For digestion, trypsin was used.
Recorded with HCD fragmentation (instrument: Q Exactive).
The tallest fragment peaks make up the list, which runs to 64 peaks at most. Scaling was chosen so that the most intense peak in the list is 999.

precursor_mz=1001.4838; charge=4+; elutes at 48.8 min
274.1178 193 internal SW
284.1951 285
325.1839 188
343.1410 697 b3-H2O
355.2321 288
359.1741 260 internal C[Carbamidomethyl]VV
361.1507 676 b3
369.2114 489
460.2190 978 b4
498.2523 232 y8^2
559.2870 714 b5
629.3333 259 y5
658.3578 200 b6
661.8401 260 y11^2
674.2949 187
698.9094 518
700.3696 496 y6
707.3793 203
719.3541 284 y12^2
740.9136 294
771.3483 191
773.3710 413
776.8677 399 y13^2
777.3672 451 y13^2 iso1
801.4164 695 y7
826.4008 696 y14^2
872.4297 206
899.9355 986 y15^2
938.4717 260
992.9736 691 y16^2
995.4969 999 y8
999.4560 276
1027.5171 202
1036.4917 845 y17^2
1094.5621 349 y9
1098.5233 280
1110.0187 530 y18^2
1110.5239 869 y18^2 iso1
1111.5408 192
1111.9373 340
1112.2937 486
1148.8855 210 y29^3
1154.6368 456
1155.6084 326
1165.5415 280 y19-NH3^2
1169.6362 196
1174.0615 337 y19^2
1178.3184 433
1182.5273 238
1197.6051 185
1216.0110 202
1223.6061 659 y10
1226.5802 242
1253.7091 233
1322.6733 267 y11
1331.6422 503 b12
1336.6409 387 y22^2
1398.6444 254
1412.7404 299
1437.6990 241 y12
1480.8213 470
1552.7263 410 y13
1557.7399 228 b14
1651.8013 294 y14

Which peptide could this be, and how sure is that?
VTC[Carbamidomethyl]VVVDISKDDPEVQFSWFVDDVEVH[Carbamidomethyl]TAQTQPR [90%]

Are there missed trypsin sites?
It contains 1, located after K10.

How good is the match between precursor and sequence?
Computed m/z 1001.4849, giving -1.1 ppm error.

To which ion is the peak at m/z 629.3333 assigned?
m/z 629.3333: y5, the last 5 residues (QTQPR), charge 1+.